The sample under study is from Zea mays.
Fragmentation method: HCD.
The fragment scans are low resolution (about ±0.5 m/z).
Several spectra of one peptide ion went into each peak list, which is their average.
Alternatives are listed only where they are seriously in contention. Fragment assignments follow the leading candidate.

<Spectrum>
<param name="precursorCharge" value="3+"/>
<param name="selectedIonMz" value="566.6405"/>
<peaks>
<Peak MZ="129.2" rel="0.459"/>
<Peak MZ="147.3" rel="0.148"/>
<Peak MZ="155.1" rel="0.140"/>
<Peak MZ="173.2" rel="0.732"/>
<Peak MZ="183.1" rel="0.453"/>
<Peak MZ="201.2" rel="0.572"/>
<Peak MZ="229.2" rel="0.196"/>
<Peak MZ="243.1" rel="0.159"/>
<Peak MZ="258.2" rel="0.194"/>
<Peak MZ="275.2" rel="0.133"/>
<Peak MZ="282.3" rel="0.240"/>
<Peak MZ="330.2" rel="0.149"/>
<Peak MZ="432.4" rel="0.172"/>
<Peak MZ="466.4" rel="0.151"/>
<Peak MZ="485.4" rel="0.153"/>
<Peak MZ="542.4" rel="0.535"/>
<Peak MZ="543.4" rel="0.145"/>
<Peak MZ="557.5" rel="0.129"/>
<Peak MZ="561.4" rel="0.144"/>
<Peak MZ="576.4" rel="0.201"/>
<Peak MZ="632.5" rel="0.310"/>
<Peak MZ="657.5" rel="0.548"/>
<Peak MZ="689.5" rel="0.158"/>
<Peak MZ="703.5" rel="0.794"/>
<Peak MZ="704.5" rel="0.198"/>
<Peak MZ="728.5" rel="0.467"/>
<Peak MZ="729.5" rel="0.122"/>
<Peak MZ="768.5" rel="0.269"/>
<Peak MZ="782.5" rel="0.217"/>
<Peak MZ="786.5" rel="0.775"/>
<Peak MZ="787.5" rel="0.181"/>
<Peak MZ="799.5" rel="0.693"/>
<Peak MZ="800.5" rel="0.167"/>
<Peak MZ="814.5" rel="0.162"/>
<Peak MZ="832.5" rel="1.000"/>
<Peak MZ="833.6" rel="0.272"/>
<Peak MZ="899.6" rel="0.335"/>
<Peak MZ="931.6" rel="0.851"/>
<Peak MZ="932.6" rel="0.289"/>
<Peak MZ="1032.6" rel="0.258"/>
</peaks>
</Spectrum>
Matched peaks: 129.2 (y1-H2O), 147.3 (y1), 243.1 (y4²⁺), 258.2 (y2-NH3), 275.2 (y2), 485.4 (y4), 542.4 (y5), 543.4 (y5 M+1), 557.5 (b5), 657.5 (y6), 703.5 (b14-H2O²⁺), 728.5 (b7), 729.5 (b7 M+1), 768.5 (y7-H2O), 782.5 (b8-NH3), 786.5 (y7), 787.5 (y7 M+1), 799.5 (b8), 800.5 (b8 M+1), 899.6 (y8)
Likeliest peptide: KVEISNGAIEDGPLQK, probability 0.99
Monoisotopic mass: 1696.8996 Da; Backbone bonds with an ion: 9 of 15; Residues whose order the peaks leave open: K1-S5, N6-G7, P13-L14